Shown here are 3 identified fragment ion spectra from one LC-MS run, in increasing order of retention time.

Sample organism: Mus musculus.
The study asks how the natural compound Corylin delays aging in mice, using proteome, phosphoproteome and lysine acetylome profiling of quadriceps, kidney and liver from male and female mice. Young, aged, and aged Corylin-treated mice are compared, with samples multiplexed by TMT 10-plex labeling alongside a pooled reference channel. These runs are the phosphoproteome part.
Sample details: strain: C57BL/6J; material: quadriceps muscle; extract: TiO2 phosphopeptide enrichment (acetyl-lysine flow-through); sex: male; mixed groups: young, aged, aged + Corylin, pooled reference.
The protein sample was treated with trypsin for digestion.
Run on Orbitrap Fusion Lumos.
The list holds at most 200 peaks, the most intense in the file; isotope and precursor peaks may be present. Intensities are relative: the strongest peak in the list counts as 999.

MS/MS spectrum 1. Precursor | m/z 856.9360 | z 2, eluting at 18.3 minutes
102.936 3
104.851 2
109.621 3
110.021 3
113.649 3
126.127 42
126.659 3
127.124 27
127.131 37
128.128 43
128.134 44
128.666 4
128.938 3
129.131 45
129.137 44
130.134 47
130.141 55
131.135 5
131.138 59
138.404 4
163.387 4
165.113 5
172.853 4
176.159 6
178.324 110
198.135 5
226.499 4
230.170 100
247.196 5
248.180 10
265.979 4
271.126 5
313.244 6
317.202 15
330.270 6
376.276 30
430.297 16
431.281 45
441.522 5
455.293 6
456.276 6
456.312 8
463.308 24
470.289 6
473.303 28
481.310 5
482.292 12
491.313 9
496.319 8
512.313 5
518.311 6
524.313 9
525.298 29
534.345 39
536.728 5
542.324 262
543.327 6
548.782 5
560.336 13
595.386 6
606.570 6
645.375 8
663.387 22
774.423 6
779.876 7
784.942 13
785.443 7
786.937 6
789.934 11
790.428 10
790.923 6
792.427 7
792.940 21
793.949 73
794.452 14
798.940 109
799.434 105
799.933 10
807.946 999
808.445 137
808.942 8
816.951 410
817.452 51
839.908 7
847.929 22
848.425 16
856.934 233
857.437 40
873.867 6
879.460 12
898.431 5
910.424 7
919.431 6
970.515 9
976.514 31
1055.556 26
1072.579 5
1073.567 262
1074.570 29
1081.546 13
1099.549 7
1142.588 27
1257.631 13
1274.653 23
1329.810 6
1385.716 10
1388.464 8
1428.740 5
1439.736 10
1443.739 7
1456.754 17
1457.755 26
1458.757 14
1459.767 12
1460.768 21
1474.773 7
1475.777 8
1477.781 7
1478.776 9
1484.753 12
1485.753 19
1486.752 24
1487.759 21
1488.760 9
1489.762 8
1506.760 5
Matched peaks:
m/z 807.946: p-H3PO4++
m/z 1073.567: y8+
m/z 542.324: b3-H3PO4+
m/z 856.934: p++
m/z 808.445: p-H3PO4++ 13C
m/z 230.170: whole tag
m/z 131.138: tag reporter
m/z 130.141: tag reporter
m/z 130.134: tag reporter
m/z 129.131: tag reporter
m/z 128.134: tag reporter
m/z 129.137: tag reporter
m/z 128.128: tag reporter
m/z 126.127: tag reporter
m/z 857.437: p++ 13C
m/z 534.345: y3+
m/z 127.131: tag reporter
m/z 976.514: y7+
m/z 376.276: y1+
m/z 1074.570: y8+ 13C
m/z 473.303: b2+
m/z 127.124: tag reporter
m/z 1142.588: y9-H3PO4+
m/z 1055.556: y8-H2O+
m/z 463.308: y2+
m/z 847.929: p-H2O++
m/z 663.387: y4+
m/z 848.425: p-H2O++ 13C
m/z 317.202: b1+
m/z 1081.546: b8-H3PO4+
m/z 879.460: y6+
m/z 808.942: p-H3PO4++ 13C2
m/z 645.375: y4-H2O+
m/z 792.427: y5+
m/z 456.276: b2-NH3+
m/z 455.293: b2-H2O+
m/z 774.423: y5-H2O+
m/z 543.327: b3-H3PO4+ 13C
m/z 131.135: tag reporter
Top hit: (tmt)-SRS(ph)PPSEEASK(tmt)
How sure: 0.99
Modifications: a TMT 6/10/11-plex tag on the N-terminus, phosphorylation on S3 and a TMT 6/10/11-plex tag on K11
Neutral mass: 1711.857 Da

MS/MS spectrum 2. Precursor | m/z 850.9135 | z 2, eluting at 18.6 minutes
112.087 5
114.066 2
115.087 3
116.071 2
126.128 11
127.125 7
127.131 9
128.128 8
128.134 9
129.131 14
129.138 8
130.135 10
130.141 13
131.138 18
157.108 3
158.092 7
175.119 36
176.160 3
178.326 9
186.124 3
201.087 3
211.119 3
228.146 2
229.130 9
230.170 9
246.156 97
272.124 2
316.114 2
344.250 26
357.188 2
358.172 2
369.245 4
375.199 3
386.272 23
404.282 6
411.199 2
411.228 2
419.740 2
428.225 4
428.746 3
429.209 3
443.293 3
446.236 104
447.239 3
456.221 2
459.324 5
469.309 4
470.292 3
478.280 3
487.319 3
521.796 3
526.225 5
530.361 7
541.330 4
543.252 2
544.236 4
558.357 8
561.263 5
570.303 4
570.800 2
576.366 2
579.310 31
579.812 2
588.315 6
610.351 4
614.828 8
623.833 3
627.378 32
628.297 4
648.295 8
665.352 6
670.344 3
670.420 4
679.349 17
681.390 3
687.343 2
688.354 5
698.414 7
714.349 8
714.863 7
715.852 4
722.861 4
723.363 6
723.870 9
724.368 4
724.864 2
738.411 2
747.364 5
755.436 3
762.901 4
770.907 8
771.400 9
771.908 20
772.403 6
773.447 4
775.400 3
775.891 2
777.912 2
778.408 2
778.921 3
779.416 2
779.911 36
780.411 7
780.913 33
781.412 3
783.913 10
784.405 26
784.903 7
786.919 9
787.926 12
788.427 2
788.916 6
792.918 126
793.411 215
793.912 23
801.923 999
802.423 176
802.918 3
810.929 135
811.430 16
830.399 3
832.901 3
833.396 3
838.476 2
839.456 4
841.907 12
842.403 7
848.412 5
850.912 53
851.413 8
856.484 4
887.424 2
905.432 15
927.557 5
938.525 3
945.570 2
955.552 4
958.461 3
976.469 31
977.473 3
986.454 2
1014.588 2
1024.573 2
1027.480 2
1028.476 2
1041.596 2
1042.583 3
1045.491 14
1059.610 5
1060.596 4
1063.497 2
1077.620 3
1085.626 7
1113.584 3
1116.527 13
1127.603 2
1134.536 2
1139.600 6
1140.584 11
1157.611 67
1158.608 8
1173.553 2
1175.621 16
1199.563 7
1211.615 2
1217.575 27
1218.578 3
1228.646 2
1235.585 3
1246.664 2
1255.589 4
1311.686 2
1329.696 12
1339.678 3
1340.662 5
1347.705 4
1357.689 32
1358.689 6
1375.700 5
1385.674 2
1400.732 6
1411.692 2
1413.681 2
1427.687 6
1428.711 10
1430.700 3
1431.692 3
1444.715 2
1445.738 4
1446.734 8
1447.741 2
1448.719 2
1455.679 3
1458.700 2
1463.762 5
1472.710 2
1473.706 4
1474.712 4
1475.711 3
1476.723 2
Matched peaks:
m/z 801.923: p-H3PO4++
m/z 802.423: p-H3PO4++ 13C
m/z 446.236: y4+
m/z 246.156: y2+
m/z 1157.611: b10-H3PO4+
m/z 850.912: p++
m/z 175.119: y1+
m/z 627.378: b4-H3PO4+
m/z 1357.689: b12-H3PO4+
m/z 579.310: b10-H3PO4++
m/z 976.469: y10+
m/z 1217.575: y13-H3PO4+
m/z 386.272: b1+
m/z 131.138: tag reporter
m/z 679.349: b12-H3PO4++
m/z 905.432: y9+
m/z 129.131: tag reporter
m/z 1045.491: y11-H3PO4+
m/z 130.141: tag reporter
m/z 1116.527: y12-H3PO4+
m/z 841.907: p-H2O++
m/z 126.128: tag reporter
m/z 130.135: tag reporter
m/z 128.134: tag reporter
m/z 230.170: whole tag
m/z 229.130: y2-NH3+
m/z 127.131: tag reporter
m/z 129.138: tag reporter
m/z 648.295: y6+
m/z 128.128: tag reporter
m/z 851.413: p++ 13C
m/z 558.357: b3+
m/z 614.828: b11-H3PO4++
m/z 1158.608: b10-H3PO4+ 13C
m/z 714.863: b13-H3PO4++
m/z 698.414: b5-H3PO4+
m/z 127.125: tag reporter
m/z 158.092: y1-NH3+
m/z 842.403: p-H2O++ 13C
m/z 530.361: a3+
m/z 1358.689: b12-H3PO4+ 13C
m/z 561.263: y5+
m/z 747.364: y7+
m/z 112.087: immonium R-NH3
m/z 459.324: a2+
m/z 848.412: y8+
m/z 541.330: b3-NH3+
m/z 856.484: b7-H3PO4+
m/z 428.225: y4-H2O+
m/z 955.552: b8-H3PO4+
m/z 628.297: b10++
m/z 544.236: y5-NH3+
m/z 1255.589: b10+
m/z 469.309: b2-H2O+
m/z 447.239: y4+ 13C
m/z 977.473: y10+ 13C
m/z 201.087: internal AE
m/z 1042.583: b9-H3PO4+
m/z 478.280: b8-H3PO4++
m/z 487.319: b2+
m/z 830.399: y8-H2O+
m/z 1455.679: b12+
m/z 1218.578: y13-H3PO4+ 13C
m/z 521.796: b9-H3PO4++
m/z 157.108: y1-H2O+
m/z 375.199: y3+
m/z 802.918: p-H3PO4++ 13C2
m/z 958.461: y10-H2O+
m/z 429.209: y4-NH3+
m/z 470.292: b2-NH3+
m/z 755.436: b6-H3PO4+
m/z 428.746: b7-H3PO4++
m/z 1228.646: b11-H3PO4+
m/z 358.172: y3-NH3+
m/z 543.252: y5-H2O+
m/z 579.812: b10-H3PO4++ 13C
m/z 887.424: y9-H2O+
m/z 316.114: internal DAE
m/z 272.124: internal AEA
m/z 228.146: y2-H2O+
m/z 357.188: y3-H2O+
Top hit: (tmt)-RTAS(ph)AGTVSDAEAR
How sure: 0.98
Modifications: a TMT 6/10/11-plex tag on the N-terminus and phosphorylation on S4
Neutral mass: 1699.812 Da

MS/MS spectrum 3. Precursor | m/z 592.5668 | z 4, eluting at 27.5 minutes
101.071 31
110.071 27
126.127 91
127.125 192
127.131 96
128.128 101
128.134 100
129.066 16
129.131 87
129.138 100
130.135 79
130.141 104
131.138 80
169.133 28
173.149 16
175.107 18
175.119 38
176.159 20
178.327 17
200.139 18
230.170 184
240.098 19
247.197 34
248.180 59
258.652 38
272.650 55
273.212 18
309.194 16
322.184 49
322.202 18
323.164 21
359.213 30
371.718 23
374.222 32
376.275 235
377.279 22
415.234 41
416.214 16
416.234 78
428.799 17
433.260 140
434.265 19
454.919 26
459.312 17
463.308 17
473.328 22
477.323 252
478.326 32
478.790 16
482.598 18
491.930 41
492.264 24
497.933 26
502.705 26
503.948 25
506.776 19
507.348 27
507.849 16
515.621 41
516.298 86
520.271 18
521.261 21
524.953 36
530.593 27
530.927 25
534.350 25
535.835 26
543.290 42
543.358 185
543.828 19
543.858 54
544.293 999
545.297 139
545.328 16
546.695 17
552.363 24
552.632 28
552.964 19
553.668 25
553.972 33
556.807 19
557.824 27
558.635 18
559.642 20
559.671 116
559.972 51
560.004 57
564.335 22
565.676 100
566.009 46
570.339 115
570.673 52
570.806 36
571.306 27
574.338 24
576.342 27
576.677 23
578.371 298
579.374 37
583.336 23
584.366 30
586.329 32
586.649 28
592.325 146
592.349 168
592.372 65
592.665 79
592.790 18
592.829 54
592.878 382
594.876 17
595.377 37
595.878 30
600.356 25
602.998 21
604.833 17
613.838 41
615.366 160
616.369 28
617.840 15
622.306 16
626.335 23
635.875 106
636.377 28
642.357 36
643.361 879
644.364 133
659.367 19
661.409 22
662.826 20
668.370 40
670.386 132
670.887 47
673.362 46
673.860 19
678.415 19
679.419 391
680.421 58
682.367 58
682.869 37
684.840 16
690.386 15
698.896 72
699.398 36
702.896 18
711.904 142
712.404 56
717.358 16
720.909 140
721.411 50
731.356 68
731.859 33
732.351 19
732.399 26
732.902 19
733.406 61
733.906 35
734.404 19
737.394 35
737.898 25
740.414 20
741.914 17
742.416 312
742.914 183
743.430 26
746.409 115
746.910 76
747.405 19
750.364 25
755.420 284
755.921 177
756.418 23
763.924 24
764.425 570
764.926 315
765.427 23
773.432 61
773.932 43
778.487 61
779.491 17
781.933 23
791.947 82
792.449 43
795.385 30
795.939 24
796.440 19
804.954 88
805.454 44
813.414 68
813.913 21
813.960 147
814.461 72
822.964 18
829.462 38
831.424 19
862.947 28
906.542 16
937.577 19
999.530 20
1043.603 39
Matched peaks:
m/z 544.293: b3+
m/z 643.361: b4+
m/z 764.425: y12-H3PO4++
m/z 679.419: y4+
m/z 764.926: y12-H3PO4++ 13C
m/z 578.371: y3+
m/z 477.323: y2+
m/z 376.275: y1+
m/z 127.125: tag reporter
m/z 230.170: whole tag
m/z 615.366: a4+
m/z 813.960: y13-H3PO4++
m/z 720.909: y11-H3PO4++
m/z 545.297: b3+ 13C
m/z 644.364: b4+ 13C
m/z 670.386: y10-H3PO4++
m/z 635.875: y9++
m/z 130.141: tag reporter
m/z 128.128: tag reporter
m/z 129.138: tag reporter
m/z 128.134: tag reporter
m/z 127.131: tag reporter
m/z 126.127: tag reporter
m/z 129.131: tag reporter
m/z 516.298: a3+
m/z 131.138: tag reporter
m/z 130.135: tag reporter
m/z 416.234: b2+
m/z 814.461: y13-H3PO4++ 13C
m/z 731.356: b11++
m/z 813.414: y12++
m/z 778.487: y5+
m/z 680.421: y4+ 13C
m/z 682.367: b11-H3PO4++
m/z 721.411: y11-H3PO4++ 13C
m/z 670.887: y10-H3PO4++ 13C
m/z 613.838: b10-H3PO4++
m/z 1043.603: y7+
m/z 829.462: b6+
m/z 682.869: b11-H3PO4++ 13C
m/z 579.374: y3+ 13C
m/z 731.859: b11++ 13C
m/z 478.326: y2+ 13C
m/z 101.071: immonium Q
m/z 795.385: b12++
m/z 359.213: b1+
m/z 636.377: y9++ 13C
m/z 616.369: a4+ 13C
m/z 862.947: y13++
m/z 110.071: immonium H
m/z 530.593: b12+++
m/z 600.356: y8++
m/z 530.927: b12+++ 13C
m/z 765.427: y12-H3PO4++ 13C2
m/z 626.335: b4-NH3+
m/z 661.409: y4-H2O+
m/z 377.279: y1+ 13C
m/z 813.913: y12++ 13C
m/z 662.826: b10++
m/z 999.530: b8-H3PO4+
m/z 779.491: y5+ 13C
m/z 459.312: y2-H2O+
m/z 906.542: y6+
Top hit: (tmt)-EGQVVSTS(ph)ARHQVTTTK(tmt)
How sure: 0.95
Modifications: a TMT 6/10/11-plex tag on the N-terminus, phosphorylation on S8 and a TMT 6/10/11-plex tag on K17
Neutral mass: 2366.238 Da